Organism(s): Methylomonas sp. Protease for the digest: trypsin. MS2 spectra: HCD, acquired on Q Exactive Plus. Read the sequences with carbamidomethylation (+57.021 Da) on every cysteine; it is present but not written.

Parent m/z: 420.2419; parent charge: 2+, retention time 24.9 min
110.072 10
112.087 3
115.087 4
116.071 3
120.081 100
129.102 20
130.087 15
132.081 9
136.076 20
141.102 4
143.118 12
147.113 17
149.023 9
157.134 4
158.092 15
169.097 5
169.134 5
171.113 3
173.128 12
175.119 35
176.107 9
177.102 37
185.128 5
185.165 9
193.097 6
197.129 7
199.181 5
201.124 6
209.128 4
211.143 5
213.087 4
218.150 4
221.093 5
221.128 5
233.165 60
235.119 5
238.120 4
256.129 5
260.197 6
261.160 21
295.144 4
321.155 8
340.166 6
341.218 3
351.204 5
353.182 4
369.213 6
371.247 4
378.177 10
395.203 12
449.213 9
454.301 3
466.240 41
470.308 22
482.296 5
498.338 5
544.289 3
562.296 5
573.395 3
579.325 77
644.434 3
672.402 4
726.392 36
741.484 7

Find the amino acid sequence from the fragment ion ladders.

The precursor ion (m/z 420.2419, charge 2+) has a neutral mass of 838.469 Da.

Here is the y series, read from the C-terminus and starting from water plus a proton (19.018):
y1 175.119: +156.101 = R
y3 395.203: +220.084 = a mass that would fit G + Y
y4 466.240: +71.037 = A
y5 579.325: +113.085 = L/I
y6 726.392: +147.067 = F
Mass difference, last y ion to MH+: 113.08 = L/I

What the steps support is LFLA(220.084 Da)R; they leave the rest open. Read L as L or I.

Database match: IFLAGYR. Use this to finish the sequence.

220.084 Da is GY, whose residues add up to 220.085.
Total: 838.470 Da calculated, 838.469 Da from the precursor.

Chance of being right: 99%
Ion assignments: 112.087 = R-NH3 immonium, 120.081 = F immonium, 136.076 = Y immonium, 157.134 = int(LA-CO), 158.092 = y1-NH3, 175.119 = y1, 185.128 = int(LA), 193.097 = int(GY-CO), 221.093 = int(GY), 233.165 = a2, 261.160 = b2, 321.155 = y2-NH3, 378.177 = y3-NH3, 395.203 = y3, 449.213 = y4-NH3, 466.240 = y4, 562.296 = y5-NH3, 579.325 = y5, 726.392 = y6